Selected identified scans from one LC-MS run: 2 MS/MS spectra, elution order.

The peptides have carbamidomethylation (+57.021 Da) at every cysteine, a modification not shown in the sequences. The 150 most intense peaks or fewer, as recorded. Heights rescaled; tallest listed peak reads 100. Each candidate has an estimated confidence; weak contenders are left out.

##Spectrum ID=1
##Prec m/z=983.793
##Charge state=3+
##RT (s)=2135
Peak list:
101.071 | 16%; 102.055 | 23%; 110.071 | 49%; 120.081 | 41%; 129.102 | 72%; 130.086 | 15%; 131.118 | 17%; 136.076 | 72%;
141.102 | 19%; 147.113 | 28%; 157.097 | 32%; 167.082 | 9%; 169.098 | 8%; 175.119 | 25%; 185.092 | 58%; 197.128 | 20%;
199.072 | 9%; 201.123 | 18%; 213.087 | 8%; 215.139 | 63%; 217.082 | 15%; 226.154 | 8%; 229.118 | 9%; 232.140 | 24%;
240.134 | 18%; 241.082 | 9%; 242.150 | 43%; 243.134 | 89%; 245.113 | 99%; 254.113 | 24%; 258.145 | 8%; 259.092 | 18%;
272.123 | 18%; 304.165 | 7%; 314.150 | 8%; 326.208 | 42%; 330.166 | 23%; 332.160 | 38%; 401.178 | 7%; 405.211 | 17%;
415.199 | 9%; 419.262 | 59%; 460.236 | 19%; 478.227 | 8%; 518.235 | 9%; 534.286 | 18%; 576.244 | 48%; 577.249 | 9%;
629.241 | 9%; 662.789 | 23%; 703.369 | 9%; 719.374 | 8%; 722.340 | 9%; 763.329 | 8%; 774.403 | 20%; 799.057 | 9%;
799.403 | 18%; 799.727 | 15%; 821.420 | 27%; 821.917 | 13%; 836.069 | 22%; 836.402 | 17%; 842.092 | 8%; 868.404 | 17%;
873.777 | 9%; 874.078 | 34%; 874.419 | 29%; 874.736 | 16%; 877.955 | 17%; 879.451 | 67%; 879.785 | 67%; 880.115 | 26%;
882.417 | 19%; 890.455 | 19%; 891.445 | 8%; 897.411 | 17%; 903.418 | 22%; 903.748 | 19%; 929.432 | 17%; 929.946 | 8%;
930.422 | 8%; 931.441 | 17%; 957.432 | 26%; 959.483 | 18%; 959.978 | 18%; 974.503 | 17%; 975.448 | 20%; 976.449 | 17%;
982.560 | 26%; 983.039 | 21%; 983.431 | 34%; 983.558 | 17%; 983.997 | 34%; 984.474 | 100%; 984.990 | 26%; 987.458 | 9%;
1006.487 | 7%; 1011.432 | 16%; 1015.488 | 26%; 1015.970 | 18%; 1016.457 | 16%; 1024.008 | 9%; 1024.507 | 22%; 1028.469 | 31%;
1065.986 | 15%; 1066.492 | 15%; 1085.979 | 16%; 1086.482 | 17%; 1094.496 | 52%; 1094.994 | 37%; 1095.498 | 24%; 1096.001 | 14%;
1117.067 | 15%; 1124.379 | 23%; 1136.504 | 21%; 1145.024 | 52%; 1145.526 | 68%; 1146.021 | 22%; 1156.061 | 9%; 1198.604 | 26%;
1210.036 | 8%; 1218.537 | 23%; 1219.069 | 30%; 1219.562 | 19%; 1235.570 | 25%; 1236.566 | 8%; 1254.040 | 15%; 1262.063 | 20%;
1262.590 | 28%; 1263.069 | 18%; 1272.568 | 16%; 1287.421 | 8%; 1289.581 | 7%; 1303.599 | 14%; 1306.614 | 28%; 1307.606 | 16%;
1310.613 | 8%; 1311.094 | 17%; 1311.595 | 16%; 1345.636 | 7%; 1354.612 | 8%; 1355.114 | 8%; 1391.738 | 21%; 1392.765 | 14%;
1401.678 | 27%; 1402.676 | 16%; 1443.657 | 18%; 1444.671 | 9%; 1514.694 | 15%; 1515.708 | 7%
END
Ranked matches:
1) LESPSFTGTGDTEIAHATEDLENN[Deamidated]GSKK	0.99
Theoretical neutral mass: 2948.3523 Da; Explained intensity: 35%; Cleavages seen: 16 of 27; Protein match: RNA cytosine C(5)-methyltransferase NSUN2 (NSUN2, Q08J23); Taxon: Homo sapiens; Observed mass: 2948.357 Da
Explained peaks: immonium E = 102.055; immonium H = 110.071; immonium F = 120.081; y1-H2O = 129.102; y1-NH3 = 130.086; y1 = 147.113; a2 = 215.139; b2 = 243.134; int. SPS-H2O = 254.113; int. SPS = 272.123; int. PSF-H2O = 314.150; b3 = 330.166; int. PSF = 332.160; y4 = 419.262; y5 = 534.286; y13^2+ = 722.340; y8 = 890.455; y17^2+ = 929.432; y9-H2O = 987.458; y19^2+ = 1015.488; y20^2+ = 1065.986; y20^2+ iso1 = 1066.492; y21-NH3^2+ = 1085.979; y21-NH3^2+ iso1 = 1086.482; y21^2+ = 1094.496; y21^2+ iso1 = 1094.994; y21^2+ iso2 = 1095.498; y21^2+ iso3 = 1096.001; y22-NH3^2+ = 1136.504; y22^2+ = 1145.024; y22^2+ iso1 = 1145.526; y22^2+ iso2 = 1146.021; y23-NH3^2+ = 1210.036; y11-NH3 = 1218.537; y11 = 1235.570; y11 iso1 = 1236.566; y24^2+ = 1262.063; y12-NH3 = 1289.581; y12 = 1306.614; y12 iso1 = 1307.606; y25^2+ = 1310.613; y13 = 1443.657; y13 iso1 = 1444.671; y14 = 1514.694; y14 iso1 = 1515.708

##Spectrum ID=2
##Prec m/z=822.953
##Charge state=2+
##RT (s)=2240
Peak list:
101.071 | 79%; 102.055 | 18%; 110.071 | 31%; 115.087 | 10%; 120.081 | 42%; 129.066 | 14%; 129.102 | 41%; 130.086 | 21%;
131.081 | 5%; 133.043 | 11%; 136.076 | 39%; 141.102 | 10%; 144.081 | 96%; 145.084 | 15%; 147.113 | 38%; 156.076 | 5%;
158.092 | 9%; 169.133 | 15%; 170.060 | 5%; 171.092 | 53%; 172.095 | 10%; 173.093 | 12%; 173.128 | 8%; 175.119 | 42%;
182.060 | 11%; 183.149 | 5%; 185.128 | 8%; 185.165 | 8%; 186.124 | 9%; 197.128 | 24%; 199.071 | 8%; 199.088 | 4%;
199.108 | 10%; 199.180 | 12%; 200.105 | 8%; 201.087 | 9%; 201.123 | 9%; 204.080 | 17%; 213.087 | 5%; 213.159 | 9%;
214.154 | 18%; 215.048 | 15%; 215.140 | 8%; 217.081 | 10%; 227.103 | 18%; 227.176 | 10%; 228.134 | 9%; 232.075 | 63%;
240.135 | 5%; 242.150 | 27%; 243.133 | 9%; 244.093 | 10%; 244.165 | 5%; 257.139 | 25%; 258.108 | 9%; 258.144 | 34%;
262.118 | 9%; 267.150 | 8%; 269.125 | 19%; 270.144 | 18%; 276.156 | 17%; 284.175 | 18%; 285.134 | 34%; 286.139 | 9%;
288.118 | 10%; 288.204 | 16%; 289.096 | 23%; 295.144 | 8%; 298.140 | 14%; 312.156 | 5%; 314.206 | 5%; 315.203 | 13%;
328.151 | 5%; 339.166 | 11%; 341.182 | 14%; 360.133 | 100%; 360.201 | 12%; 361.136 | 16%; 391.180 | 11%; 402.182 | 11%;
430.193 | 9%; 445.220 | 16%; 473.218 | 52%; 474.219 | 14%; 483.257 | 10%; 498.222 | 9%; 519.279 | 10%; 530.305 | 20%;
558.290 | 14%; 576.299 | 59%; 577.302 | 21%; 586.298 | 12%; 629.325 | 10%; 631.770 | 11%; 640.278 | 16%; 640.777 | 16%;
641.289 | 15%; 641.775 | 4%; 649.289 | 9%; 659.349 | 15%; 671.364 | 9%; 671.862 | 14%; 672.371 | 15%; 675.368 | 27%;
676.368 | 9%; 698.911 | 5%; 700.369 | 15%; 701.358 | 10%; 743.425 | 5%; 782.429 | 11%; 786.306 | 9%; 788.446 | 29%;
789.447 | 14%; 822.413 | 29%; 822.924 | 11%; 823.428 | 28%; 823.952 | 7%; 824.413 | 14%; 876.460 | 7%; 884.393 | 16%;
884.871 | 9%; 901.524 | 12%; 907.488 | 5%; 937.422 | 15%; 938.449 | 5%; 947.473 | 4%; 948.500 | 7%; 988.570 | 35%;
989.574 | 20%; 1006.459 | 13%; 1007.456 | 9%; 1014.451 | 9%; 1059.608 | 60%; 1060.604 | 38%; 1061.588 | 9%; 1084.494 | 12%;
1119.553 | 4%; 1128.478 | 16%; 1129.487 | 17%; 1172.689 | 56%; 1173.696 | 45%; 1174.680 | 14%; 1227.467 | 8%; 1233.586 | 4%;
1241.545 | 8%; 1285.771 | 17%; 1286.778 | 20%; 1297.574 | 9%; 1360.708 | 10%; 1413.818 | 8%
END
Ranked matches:
1) ACQIIASILVGKDEK	0.99
Theoretical neutral mass: 1643.8916 Da; Explained intensity: 43%; Cleavages seen: 13 of 14; Protein match: DNA-directed RNA polymerase III subunit RPC1 (POLR3A, O14802); Taxon: Homo sapiens; Observed mass: 1643.891 Da
Explained peaks: immonium Q = 101.071; immonium E = 102.055; y1-H2O = 129.102; y1-NH3 = 130.086; immonium C(cam) = 133.043; y1 = 147.113; a2 = 204.080; b2 = 232.075; y2-H2O = 258.144; y2 = 276.156; int. SIL = 314.206; b3 = 360.133; b3 iso1 = 361.136; y3 = 391.180; int. CQI = 402.182; int. GKDE = 430.193; a4 = 445.220; b4 = 473.218; b4 iso1 = 474.219; y4 = 519.279; y10^2+ = 530.305; y5-H2O = 558.290; y5 = 576.299; y5 iso1 = 577.302; b5 = 586.298; y6 = 675.368; y6 iso1 = 676.368; y13-NH3^2+ = 698.911; y7 = 788.446; y7 iso1 = 789.447; y8 = 901.524; y9 = 988.570; y9 iso1 = 989.574; y10 = 1059.608; y10 iso1 = 1060.604; y11 = 1172.689; y11 iso1 = 1173.696; y12 = 1285.771; y12 iso1 = 1286.778; y13 = 1413.818

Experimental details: Source organism: Homo sapiens. Sample conditions: run type: fraction series; strain: MHCC97H; material: cells; health: hepatocellular carcinoma; method: Q Exactive, data-dependent LC-MS/MS. Dissociation method: HCD.